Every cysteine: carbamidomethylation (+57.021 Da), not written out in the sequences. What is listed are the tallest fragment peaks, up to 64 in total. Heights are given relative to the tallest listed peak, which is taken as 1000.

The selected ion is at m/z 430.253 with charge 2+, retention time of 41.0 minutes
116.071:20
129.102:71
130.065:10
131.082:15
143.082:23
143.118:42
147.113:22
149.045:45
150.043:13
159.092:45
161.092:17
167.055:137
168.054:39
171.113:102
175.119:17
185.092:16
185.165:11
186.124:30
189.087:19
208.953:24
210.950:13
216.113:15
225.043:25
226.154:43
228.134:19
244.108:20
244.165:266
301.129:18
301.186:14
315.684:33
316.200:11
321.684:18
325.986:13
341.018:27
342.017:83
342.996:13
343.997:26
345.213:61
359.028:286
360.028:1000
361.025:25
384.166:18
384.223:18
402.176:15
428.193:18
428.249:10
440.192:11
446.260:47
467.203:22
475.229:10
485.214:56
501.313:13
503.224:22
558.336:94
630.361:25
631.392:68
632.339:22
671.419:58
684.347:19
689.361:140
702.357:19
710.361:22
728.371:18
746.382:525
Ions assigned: {"161.092": "a2", "175.119": "y1", "189.087": "b2", "501.313": "y4", "558.336": "y5", "671.419": "y6"}
Candidates, best first:
1) STIGNVLR	probable, 90%
Theoretical neutral mass: 858.4923 Da
Cleavages seen: 4 of 7
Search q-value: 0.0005
Organism: Phaffia rhodozyma
Order taken from the database: S1-T2, N5-L7
Apparently also in the isolation window: IGGWTTPK (2+), giving y1 147.113, b2 171.113, b3 228.134, y2 244.165, y3 345.213, y4 446.260, y5 632.339, y6 689.361, y7 746.382

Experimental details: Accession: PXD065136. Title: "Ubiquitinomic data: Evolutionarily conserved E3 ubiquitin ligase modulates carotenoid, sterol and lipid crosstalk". Sample: Phaffia rhodozyma. Sample conditions: strain: CBS 6938; material: cells; time: 12 h culture; extract: K-ε-GG ubiquitin remnant peptide enrichment. Enzyme: trypsin. The instrument was Q Exactive HF-X, and the fragmentation method was HCD.